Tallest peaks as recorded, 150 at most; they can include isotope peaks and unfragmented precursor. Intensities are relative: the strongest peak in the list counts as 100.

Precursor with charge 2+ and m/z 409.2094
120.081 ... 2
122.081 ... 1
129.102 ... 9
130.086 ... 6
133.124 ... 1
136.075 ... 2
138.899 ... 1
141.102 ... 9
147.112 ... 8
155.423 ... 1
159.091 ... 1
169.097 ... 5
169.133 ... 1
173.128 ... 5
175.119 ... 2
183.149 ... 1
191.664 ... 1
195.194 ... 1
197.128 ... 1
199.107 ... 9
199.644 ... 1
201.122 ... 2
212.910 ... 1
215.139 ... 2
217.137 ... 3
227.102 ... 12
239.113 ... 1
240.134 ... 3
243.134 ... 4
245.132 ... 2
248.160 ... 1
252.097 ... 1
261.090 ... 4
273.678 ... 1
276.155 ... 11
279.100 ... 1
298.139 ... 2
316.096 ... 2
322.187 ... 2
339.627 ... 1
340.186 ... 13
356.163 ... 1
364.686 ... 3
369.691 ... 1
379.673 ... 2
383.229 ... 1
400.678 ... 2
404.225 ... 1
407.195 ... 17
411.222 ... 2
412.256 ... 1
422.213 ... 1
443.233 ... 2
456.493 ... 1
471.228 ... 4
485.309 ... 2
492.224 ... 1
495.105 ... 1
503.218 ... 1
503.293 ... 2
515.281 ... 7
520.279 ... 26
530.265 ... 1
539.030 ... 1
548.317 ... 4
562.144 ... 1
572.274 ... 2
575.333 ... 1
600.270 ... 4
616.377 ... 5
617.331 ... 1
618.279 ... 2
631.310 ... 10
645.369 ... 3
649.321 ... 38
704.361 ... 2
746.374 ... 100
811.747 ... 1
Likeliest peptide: APEIMEK (near certain, 99%)
Mods: none
Molecular formula: C35H60N8O12S
Error: -1.1 ppm
Protein: Ribulokinase (araB, P63549)
Precursor neutral mass: 816.404 Da
Order taken from the database: none
Labelled peaks: 147.112 = y1 +K | 276.155 = y2 +E | 407.195 = y3 +M | 520.279 = y4 +I | 649.321 = y5 +E | 746.374 = y6 +P | 169.097 = b2 +AP | 298.139 = b3 +E | 411.222 = b4 +I | 129.102 = y1-H2O | 130.086 = y1-NH3 | 631.310 = y5-H2O | 364.686 = y6-H2O^2+ | 141.102 = a2 | 383.229 = a4 | 199.107 = internal PE-CO | 215.139 = internal EI-CO | 217.137 = internal IM-CO | 227.102 = internal PE | 243.134 = internal EI | 245.132 = internal IM | 261.090 = internal ME | 340.186 = internal PEI | 471.228 = internal PEIM | 503.218 = internal EIME | 600.270 = internal PEIME

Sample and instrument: Sample organism: Staphylococcus aureus. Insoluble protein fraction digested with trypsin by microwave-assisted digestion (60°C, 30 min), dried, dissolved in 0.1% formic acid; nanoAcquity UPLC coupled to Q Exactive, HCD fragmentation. Experimental condition: extract: insoluble protein fraction, trypsin digest. Protease for the digest: trypsin. These spectra were measured on Q Exactive.